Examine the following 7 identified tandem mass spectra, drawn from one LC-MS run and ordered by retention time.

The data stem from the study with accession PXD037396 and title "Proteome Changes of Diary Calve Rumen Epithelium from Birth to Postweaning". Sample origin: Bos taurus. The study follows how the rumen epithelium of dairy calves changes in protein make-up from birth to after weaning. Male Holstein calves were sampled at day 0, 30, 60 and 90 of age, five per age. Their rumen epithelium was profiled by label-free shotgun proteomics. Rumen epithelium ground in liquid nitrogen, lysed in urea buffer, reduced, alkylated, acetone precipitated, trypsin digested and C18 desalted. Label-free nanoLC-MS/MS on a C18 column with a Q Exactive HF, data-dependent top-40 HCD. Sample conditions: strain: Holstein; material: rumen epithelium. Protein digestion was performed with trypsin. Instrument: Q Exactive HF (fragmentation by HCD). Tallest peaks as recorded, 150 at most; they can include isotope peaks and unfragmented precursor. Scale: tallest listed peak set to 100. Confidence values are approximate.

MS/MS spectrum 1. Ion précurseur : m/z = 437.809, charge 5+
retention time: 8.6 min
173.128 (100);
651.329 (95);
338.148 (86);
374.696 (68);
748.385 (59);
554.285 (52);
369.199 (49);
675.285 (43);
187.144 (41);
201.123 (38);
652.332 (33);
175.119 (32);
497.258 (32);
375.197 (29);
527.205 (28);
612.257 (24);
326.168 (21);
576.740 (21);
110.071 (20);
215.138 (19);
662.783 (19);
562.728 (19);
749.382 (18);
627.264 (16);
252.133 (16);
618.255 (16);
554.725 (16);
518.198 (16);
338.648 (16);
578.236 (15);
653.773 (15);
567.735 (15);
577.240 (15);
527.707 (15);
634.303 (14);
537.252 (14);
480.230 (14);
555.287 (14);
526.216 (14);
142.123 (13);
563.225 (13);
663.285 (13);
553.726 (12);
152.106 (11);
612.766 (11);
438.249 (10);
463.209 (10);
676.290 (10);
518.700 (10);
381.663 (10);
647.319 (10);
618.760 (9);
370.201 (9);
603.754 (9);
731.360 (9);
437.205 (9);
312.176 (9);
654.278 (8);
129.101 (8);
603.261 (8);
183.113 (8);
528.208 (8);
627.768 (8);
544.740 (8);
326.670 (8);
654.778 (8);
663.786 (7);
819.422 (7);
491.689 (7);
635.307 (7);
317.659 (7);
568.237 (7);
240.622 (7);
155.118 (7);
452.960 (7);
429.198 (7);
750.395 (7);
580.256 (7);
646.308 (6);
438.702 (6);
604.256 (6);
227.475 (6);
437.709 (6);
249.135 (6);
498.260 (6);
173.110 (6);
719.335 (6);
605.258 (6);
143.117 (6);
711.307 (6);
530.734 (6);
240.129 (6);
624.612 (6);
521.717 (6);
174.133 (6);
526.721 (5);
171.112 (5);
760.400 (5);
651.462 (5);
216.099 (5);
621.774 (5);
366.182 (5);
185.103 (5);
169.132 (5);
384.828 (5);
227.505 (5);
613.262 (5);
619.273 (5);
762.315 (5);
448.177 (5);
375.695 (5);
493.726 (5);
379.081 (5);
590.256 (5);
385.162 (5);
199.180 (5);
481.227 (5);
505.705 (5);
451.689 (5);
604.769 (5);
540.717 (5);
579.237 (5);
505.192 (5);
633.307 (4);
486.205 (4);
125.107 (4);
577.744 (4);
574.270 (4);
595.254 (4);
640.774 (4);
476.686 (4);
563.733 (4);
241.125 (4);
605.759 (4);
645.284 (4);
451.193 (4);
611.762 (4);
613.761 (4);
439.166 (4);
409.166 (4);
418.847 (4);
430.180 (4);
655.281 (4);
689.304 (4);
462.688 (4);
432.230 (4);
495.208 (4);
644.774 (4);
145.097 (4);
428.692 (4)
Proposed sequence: LTVASHEEM(+15.99)HNTAPPGQGHR, probability 0.99
Modifications: oxidation on M9
Residues the ladder does not order: L1-T2, A4-T12
Peak annotations:
110.071 immonium H
143.117 int. VA-CO
171.112 int. VA
175.119 y1
185.103 y3^2
187.144 a2
215.138 b2
216.099 int. NT
240.622 y4-NH3^2
241.125 y4-NH3^2 iso1
249.135 y4^2
252.133 int. PPG
312.176 y2
317.659 y6-NH3^2
326.168 y6^2
326.670 y6^2 iso1
366.182 y7-NH3^2
369.199 y3
370.201 y3 iso1
374.696 y7^2
375.197 y7^2 iso1
375.695 y7^2 iso2
480.230 y4-NH3
497.258 y4
498.260 y4 iso1
537.252 y5-NH3
554.285 y5
555.287 y5 iso1
574.270 int. PPGQGH
624.612 y17^3
634.303 y6-NH3
635.307 y6-NH3 iso1
651.329 y6
652.332 y6 iso1
731.360 y7-NH3
748.385 y7
749.382 y7 iso1
819.422 y8
Probable second peptide in the scan: LSPDQC(+57.02)R, 2+, precursor 438.21. Ions: b2 201.123, y3 463.209, y4 578.236, y5 675.285, y6 762.315

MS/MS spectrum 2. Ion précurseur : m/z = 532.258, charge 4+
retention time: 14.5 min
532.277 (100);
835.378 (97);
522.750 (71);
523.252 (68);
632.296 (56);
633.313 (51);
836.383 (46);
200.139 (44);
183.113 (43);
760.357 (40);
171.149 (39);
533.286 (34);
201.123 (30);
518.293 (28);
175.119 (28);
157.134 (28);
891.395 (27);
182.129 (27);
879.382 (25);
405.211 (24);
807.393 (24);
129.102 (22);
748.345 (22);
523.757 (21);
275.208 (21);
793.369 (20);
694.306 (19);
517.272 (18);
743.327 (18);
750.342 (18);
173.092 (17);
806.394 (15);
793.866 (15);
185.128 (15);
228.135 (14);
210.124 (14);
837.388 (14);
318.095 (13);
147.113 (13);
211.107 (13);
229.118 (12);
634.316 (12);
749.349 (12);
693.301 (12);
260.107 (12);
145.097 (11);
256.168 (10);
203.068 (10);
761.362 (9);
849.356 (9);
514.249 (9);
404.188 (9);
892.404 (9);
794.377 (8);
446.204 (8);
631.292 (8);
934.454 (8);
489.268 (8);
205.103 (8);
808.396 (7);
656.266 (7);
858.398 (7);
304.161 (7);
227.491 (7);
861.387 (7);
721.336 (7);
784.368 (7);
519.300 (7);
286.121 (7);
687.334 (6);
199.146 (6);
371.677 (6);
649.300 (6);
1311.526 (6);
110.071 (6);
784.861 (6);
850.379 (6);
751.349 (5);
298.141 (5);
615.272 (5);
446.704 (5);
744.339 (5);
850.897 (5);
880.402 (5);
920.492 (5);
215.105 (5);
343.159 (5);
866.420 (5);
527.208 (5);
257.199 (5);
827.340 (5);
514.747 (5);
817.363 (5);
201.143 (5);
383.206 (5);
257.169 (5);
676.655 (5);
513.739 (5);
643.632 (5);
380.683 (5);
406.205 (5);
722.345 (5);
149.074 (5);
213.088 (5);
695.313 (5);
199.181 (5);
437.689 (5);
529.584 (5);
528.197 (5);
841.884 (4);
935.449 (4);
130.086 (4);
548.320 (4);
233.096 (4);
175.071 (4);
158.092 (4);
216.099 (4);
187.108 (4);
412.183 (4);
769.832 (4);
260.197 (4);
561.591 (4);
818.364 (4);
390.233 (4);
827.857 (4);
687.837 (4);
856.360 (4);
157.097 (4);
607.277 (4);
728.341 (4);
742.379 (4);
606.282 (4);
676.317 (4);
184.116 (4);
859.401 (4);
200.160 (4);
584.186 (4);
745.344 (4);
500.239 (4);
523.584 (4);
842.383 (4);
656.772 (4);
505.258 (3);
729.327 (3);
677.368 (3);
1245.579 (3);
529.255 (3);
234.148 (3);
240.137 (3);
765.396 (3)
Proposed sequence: VVDLNPDKNC(+57.02)IHTDDDKK, probability 0.90
Modifications: carbamidomethylation on C10
Residues the ladder does not order: D3-L4, P6-D7, K8-I11, T13-D14
Peak annotations:
110.071 immonium H
129.102 y1-H2O
130.086 y1-NH3
147.113 y1
171.149 a2
187.108 y3-NH3^2
199.146 b2
257.199 y2-H2O
275.208 y2
390.233 y3
505.258 y4
529.255 y13^3
676.317 y17^3
676.655 y17^3 iso1
687.334 y11^2
687.837 y11^2 iso1
721.336 y6
722.345 y6 iso1
784.368 y13-H2O^2
793.369 y13^2
793.866 y13^2 iso1
841.884 y14-NH3^2
842.383 y14-NH3^2 iso1
850.379 y14^2
858.398 y7
859.401 y7 iso1

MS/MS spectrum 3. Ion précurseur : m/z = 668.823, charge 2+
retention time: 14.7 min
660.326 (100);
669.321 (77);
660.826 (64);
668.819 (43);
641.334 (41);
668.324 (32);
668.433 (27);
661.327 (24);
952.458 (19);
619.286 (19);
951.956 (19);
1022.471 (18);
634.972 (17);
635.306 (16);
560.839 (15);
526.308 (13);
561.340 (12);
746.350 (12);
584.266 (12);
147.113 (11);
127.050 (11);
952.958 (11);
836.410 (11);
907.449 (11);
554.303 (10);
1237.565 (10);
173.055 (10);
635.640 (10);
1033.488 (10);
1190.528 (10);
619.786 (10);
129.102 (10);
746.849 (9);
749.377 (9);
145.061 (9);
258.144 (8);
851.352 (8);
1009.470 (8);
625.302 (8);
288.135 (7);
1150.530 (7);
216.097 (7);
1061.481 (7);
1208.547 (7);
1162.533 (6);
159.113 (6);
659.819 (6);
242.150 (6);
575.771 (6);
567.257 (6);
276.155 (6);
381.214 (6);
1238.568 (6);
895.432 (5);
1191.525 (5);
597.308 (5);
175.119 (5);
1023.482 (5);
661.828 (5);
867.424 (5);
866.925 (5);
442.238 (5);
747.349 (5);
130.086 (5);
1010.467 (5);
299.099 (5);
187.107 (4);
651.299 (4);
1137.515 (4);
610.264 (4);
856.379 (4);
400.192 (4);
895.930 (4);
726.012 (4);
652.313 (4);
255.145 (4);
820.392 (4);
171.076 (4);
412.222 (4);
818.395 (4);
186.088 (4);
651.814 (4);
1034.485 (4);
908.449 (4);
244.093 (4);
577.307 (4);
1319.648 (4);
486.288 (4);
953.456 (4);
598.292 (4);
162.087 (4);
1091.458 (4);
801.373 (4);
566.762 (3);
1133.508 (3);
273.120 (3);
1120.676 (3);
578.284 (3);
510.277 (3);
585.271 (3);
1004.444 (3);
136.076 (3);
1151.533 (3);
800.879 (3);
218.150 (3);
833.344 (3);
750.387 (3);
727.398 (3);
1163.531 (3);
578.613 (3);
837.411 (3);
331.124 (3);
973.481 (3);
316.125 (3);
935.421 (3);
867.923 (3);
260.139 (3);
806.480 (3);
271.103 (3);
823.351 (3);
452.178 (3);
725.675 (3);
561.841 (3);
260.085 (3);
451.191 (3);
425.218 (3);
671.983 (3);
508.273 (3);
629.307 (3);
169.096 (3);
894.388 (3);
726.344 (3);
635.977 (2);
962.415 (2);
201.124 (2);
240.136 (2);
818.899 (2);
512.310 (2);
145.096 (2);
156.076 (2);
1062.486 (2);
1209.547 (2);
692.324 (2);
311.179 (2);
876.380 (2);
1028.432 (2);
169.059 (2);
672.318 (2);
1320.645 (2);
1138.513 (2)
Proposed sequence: KATTDGADTPFGR, probability 0.90
Modifications: none
Residues the ladder does not order: G6-D8, T9-G12
Peak annotations:
175.119 y1
244.093 int. DGA
577.307 y5
659.819 prec-H2O^2
746.350 y7-NH3
747.349 y7-NH3 iso1
820.392 y8
935.421 y9
1137.515 y11
1138.513 y11 iso1
1162.533 b12
1163.531 b12 iso1
1190.528 y12-H2O
1191.525 y12-H2O iso1
1208.547 y12
1209.547 y12 iso1

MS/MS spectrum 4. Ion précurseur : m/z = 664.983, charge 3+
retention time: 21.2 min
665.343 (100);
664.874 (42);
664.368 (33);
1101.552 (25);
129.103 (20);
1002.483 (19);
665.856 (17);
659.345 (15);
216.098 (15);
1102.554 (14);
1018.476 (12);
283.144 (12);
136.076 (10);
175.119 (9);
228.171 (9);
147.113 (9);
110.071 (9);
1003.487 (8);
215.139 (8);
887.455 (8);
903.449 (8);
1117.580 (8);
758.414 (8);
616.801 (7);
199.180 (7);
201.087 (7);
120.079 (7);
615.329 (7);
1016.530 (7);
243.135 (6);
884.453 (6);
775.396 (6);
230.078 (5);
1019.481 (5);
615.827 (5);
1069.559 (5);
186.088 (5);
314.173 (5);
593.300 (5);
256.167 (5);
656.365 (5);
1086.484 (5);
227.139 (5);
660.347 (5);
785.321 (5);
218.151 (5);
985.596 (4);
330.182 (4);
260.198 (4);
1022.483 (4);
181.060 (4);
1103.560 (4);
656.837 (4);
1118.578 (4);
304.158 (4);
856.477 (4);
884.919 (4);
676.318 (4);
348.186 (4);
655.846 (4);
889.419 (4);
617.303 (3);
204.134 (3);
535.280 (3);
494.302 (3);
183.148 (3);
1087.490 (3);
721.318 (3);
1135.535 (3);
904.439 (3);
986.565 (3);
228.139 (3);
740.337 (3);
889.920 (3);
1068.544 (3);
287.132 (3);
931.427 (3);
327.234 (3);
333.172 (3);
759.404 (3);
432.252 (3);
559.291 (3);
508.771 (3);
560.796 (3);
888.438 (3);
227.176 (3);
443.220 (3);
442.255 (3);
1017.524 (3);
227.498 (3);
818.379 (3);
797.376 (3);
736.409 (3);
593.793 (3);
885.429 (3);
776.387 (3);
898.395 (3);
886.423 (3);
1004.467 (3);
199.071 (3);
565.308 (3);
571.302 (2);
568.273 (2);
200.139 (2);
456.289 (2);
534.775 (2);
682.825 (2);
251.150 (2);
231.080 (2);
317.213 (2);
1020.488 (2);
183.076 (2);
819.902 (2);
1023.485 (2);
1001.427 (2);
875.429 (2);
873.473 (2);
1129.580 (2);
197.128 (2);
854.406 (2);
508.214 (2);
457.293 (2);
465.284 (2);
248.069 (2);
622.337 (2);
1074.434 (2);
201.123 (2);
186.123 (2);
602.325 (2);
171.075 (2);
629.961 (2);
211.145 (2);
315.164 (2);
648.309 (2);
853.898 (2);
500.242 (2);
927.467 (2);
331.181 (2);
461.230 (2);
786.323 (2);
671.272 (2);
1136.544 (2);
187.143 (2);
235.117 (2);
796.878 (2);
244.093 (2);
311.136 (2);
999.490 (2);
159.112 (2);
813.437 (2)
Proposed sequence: SQANLDSC(+57.02)PFHNQPHLK, probability 0.99
Modifications: carbamidomethylation on C8
Residues the ladder does not order: S1-Q2, S7-C8, P9-F10, N12-Q13, P14-H15
Peak annotations:
110.071 immonium H
120.079 immonium F
129.103 y1-H2O
147.113 y1
199.071 b2-NH3
216.098 b2
260.198 y2
287.132 b3
494.302 y4
559.291 y9^2
682.825 y11^2
736.409 y6
740.337 y12^2
796.878 y13^2
797.376 y13^2 iso1
853.898 y14^2
854.406 y14^2 iso1
873.473 y7
889.419 y15^2
889.920 y15^2 iso1
1117.580 y9
1118.578 y9 iso1

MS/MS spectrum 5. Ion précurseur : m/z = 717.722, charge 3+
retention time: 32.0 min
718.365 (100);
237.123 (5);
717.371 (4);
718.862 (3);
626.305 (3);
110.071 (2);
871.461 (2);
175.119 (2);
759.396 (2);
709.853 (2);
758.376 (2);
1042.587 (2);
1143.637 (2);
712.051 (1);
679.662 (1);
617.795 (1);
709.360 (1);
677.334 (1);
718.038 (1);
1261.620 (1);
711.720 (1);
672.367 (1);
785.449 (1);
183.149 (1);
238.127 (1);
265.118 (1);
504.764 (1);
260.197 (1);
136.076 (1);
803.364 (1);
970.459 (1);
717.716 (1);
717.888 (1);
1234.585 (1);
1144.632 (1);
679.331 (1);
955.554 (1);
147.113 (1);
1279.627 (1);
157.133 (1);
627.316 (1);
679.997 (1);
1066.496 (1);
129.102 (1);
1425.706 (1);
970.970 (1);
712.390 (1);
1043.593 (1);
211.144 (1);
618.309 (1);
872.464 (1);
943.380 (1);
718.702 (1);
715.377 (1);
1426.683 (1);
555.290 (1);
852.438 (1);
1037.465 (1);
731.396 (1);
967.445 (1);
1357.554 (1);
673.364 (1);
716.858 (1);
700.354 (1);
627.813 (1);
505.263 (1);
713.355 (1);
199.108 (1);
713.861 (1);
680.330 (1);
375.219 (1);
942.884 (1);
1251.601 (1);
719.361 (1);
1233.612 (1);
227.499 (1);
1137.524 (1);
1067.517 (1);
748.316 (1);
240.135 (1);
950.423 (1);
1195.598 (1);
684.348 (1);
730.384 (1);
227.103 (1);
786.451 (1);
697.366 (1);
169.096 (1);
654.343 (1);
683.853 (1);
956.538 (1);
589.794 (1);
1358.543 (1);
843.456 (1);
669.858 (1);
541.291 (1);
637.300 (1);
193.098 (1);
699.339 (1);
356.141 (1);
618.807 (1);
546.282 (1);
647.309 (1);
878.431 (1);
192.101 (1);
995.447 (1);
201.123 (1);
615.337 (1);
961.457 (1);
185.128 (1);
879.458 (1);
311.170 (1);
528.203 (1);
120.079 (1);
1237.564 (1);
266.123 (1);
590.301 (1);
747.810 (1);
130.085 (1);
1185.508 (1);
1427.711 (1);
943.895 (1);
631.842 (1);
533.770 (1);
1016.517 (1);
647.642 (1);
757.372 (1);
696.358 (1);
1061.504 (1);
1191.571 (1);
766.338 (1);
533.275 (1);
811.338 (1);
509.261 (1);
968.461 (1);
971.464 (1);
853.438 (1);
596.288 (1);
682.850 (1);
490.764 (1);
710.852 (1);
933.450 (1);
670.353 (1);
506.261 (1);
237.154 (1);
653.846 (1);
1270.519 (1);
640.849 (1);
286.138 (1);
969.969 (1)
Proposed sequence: RQVSASELHTSGILGPETLR, probability 0.90
Modifications: none
Residues the ladder does not order: R1-E7, G12-I13, G15-L19
Peak annotations:
110.071 immonium H
175.119 y1
504.764 b9^2
505.263 b9^2 iso1
546.282 b10-H2O^2
555.290 b10^2
589.794 b11-H2O^2
590.301 b11-H2O^2 iso1
618.309 b12-H2O^2
618.807 b12-H2O^2 iso1
631.842 y12-H2O^2
640.849 y12^2
672.367 y6
673.364 y6 iso1
683.853 b13^2
711.720 prec-H2O^3
712.051 prec-H2O^3 iso1
712.390 prec-H2O^3 iso2
717.716 prec^3
730.384 a7
731.396 b14-H2O^2
758.376 b7
785.449 y7
786.451 y7 iso1
871.461 b8
872.464 b8 iso1
955.554 y9
1042.587 y10
1043.593 y10 iso1
1143.637 y11
1144.632 y11 iso1

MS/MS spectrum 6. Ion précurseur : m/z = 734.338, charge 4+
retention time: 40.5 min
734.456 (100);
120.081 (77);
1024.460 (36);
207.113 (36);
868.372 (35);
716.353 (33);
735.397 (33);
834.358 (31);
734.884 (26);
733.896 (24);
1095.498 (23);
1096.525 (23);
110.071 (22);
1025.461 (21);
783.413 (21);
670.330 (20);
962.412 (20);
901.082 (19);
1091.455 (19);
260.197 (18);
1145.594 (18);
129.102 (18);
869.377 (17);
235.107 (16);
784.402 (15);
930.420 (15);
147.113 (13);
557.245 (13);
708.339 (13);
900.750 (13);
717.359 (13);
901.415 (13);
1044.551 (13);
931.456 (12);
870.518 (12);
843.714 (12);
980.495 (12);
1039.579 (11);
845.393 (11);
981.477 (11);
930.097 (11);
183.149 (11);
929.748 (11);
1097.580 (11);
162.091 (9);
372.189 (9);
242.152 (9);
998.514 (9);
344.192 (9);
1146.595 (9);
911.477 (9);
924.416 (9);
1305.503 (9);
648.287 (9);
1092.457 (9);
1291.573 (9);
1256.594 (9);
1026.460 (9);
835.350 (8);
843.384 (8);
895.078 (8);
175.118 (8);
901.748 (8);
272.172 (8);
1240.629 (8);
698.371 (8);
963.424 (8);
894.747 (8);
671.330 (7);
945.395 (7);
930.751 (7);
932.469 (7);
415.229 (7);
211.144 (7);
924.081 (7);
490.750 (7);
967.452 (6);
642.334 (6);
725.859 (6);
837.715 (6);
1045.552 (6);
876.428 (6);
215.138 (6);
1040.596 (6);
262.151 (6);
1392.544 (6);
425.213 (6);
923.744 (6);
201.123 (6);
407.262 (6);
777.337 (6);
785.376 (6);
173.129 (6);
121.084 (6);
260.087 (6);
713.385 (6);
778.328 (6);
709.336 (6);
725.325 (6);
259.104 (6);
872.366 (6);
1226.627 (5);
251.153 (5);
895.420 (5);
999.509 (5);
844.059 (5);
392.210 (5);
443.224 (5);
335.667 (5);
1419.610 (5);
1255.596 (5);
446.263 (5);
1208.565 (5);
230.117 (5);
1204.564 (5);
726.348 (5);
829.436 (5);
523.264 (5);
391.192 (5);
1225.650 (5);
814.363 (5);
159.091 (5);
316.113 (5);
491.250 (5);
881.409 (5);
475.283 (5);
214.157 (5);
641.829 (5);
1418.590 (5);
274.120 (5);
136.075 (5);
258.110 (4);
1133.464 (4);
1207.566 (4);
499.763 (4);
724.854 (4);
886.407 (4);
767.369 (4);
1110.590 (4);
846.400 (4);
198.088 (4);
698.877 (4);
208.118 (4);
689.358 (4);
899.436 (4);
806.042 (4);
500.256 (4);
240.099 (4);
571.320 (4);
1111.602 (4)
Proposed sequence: FSGDLDDQTC(+57.02)REDLHTLFSNHGEIK, probability 0.99
Modifications: carbamidomethylation on C10
Residues the ladder does not order: G3-D4, L5-D6, D7-D13, S19-H21, G22-E23
Peak annotations:
110.071 immonium H
120.081 immonium F
121.084 immonium F iso1
129.102 y1-H2O
147.113 y1
207.113 a2
208.118 a2 iso1
235.107 b2
260.087 int. SGD
260.197 y2
274.120 b3-H2O
446.263 y4
641.829 y11^2
642.334 y11^2 iso1
689.358 y12-H2O^2
698.371 y12^2
698.877 y12^2 iso1
767.369 y19^3
784.402 y7
843.384 y21^3
843.714 y21^3 iso1
900.750 y23^3
901.082 y23^3 iso1
901.415 y23^3 iso2
901.748 y23^3 iso3
929.748 y24^3
930.097 b24^3
931.456 y8
1044.551 y9
1045.552 y9 iso1
1145.594 y10
1146.595 y10 iso1
1255.596 y21-H2O^2

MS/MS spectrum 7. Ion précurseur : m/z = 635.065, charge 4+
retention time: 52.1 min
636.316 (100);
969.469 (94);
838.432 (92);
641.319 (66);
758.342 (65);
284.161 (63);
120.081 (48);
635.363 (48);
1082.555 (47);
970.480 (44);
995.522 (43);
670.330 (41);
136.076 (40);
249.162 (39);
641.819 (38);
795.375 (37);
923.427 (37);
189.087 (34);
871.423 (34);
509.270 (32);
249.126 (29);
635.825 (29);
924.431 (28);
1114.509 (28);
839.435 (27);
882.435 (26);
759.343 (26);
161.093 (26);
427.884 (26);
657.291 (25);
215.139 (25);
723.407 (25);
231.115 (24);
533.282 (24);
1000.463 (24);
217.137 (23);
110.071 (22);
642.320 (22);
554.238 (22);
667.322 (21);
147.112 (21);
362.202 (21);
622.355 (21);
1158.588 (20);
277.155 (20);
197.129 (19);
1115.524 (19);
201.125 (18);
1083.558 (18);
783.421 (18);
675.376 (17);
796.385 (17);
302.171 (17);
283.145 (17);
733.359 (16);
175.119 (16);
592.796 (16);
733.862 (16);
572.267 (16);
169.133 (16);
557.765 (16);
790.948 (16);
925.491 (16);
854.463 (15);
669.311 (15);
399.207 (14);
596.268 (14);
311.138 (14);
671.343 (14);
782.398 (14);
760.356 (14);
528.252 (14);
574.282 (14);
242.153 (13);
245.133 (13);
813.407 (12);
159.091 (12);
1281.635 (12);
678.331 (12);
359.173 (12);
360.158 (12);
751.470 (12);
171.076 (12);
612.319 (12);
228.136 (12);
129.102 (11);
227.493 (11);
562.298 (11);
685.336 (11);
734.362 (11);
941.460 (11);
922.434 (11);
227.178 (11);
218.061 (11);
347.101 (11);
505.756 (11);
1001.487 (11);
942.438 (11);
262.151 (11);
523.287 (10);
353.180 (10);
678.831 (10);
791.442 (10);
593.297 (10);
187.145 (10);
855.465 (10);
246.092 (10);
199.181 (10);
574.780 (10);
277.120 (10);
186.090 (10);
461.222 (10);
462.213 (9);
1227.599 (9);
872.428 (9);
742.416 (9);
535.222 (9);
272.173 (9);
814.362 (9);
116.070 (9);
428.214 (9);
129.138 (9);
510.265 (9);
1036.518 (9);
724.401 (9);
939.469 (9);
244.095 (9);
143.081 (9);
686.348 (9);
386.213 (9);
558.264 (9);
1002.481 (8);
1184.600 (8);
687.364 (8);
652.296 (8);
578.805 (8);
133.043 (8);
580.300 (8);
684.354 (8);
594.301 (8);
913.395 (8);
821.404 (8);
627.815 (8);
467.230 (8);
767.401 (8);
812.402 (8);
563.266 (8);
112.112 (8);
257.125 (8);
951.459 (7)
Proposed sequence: EFASHLQQLQGALNELTEEHSR, probability 0.99
Modifications: none
Residues the ladder does not order: E1-F2, A3-L6, L9-Q10, G11-A12
Peak annotations:
110.071 immonium H
120.081 immonium F
175.119 y1
249.126 a2
257.125 int. QGA
262.151 y2
277.120 b2
399.207 y3
428.214 int. ALNE
462.213 b8-H2O^2
528.252 y4
554.238 b5-H2O
557.765 y9^2
558.264 y9^2 iso1
641.319 y11-NH3^2
641.819 y11-NH3^2 iso1
642.320 y11-NH3^2 iso2
657.291 y5
667.322 b6-H2O
678.331 y12^2
678.831 y12^2 iso1
685.336 b6
733.359 y13-H2O^2
733.862 y13-H2O^2 iso1
734.362 y13-H2O^2 iso2
758.342 y6
759.343 y6 iso1
795.375 b7-H2O
796.385 b7-H2O iso1
871.423 y7
872.428 y7 iso1
923.427 b8-H2O
924.431 b8-H2O iso1
941.460 b8
1000.463 y8
1036.518 b9-H2O
1114.509 y9
1227.599 y10